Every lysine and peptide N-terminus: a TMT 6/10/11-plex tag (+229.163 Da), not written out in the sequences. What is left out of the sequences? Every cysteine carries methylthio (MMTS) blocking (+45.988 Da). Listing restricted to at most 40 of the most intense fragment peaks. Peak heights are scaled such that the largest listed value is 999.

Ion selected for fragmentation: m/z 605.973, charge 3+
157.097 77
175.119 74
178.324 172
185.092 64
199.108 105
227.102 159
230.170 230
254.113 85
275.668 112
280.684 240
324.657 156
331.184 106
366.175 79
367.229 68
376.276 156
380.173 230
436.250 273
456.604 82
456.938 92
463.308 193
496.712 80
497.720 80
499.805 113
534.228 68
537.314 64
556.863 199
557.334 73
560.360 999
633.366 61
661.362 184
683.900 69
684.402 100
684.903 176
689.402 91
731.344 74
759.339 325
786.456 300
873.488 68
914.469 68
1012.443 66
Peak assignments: 376.276 y1 +K, 463.308 y2 +S, 560.360 y3 +P, 280.684 y3^2, 689.402 y4 +E, 786.456 y5 +P, 873.488 y6 +S, 367.229 b1 +H, 534.228 b2 +S[Phospho], 759.339 b4 +PQ, 380.173 b4^2, 436.250 b2-H3PO4, 661.362 b4-H3PO4, 331.184 b4-H3PO4^2, 1012.443 b7-H2O, 731.344 a4, 157.097 internal-PS-CO, 185.092 internal-PS, 199.108 internal-PE-CO, 227.102 internal-PE, 230.170 cleaved tag
ID: HS[Phospho]PQPSSPEPSK, confident, 99%
Mods: phosphorylation on S2 | Elemental formula: C70[13C]8H125N18[15N]2O27P | Calculated monoisotopic mass: 1814.8970 Da | Matched intensity: 68% | Bond coverage: 9 of 11 | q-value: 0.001 | Protein: Junctophilin-1 (Jph1, Q9ET80) | Species: Mus musculus | Specificity: one end was not made by the enzyme | Residues whose order the peaks leave open: P3-Q4, P5-S6

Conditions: Sample organism: Mus musculus. Sample conditions: strain: C57BL/6J; material: quadriceps muscle; extract: TiO2 phosphopeptide enrichment (acetyl-lysine flow-through); sex: male; mixed groups: young, aged, aged + Corylin, pooled reference. Cleaved with trypsin. Source instrument: Orbitrap Fusion Lumos.